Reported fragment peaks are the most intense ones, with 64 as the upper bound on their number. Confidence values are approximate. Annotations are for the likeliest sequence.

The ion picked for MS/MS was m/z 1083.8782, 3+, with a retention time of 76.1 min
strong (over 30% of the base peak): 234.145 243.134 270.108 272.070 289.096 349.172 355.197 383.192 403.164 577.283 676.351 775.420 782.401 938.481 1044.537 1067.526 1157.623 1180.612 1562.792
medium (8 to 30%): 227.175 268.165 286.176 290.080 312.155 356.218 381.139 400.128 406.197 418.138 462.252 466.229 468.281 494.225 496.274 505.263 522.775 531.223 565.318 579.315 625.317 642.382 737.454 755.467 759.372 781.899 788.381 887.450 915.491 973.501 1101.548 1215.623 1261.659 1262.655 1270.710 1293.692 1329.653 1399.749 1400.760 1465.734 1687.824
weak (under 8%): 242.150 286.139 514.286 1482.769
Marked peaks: [(227.175, "IL internal"), (234.145, "y2"), (243.134, "EI internal"), (268.165, "b3-H2O"), (270.108, "PGD internal"), (272.070, "C[+57.0215]E-H2O internal"), (286.139, "GDI internal"), (286.176, "b3"), (289.096, "C[+57.0215]Q internal"), (290.080, "C[+57.0215]E internal"), (349.172, "y3"), (356.218, "EIL internal"), (383.192, "PGDI internal"), (400.128, "EC[+57.0215]Q-H2O internal"), (403.164, "LC[+57.0215]E internal"), (406.197, "LEY internal"), (418.138, "EC[+57.0215]Q internal"), (462.252, "y4"), (496.274, "b5-H2O"), (505.263, "LEYV internal"), (514.286, "b5"), (522.775, "b9^2"), (531.223, "LEC[+57.0215]Q internal"), (577.283, "y5"), (579.315, "b10^2"), (625.317, "PGDILE internal"), (642.382, "b6"), (676.351, "y6"), (737.454, "b7-H2O"), (755.467, "b7"), (775.420, "y7"), (781.899, "y14^2"), (782.401, "y14^2 M+1"), (915.491, "b8"), (938.481, "y8"), (1044.537, "b9"), (1067.526, "y9"), (1157.623, "b10"), (1180.612, "y10"), (1270.710, "b11"), (1293.692, "y11"), (1399.749, "b12"), (1400.760, "b12 M+1"), (1465.734, "y13"), (1562.792, "y14"), (1687.824, "b14")]
Top candidate: LATLDKLC[+57.0215]EILEC[+57.0215]QPGDILEYVVDLDSK
Confidence: 0.99
Modifications: carbamidomethylation on C8 and carbamidomethylation on C13; Monoisotopic mass: 3248.6196 Da; Error: -2.1 ppm; Share of listed intensity explained: 82%; Bonds covered: 21 of 27; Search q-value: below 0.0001; Organism: Aliivibrio salmonicida; Measured neutral mass: 3248.613 Da; Stretches of unproven order: L1-T3, L4-D5, C13-Q14, G16-D17, S27-K28

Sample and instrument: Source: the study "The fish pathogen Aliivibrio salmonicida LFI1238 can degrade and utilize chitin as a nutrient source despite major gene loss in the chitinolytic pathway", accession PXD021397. The sample comes from Aliivibrio salmonicida LFI1238. Sample conditions: strain: LFI1238; medium: minimal medium with 1% beta-chitin as sole carbon source; time: mid-exponential phase. The peptides come from proteins digested with trypsin. Spectra from Q Exactive, fragmentation method HCD.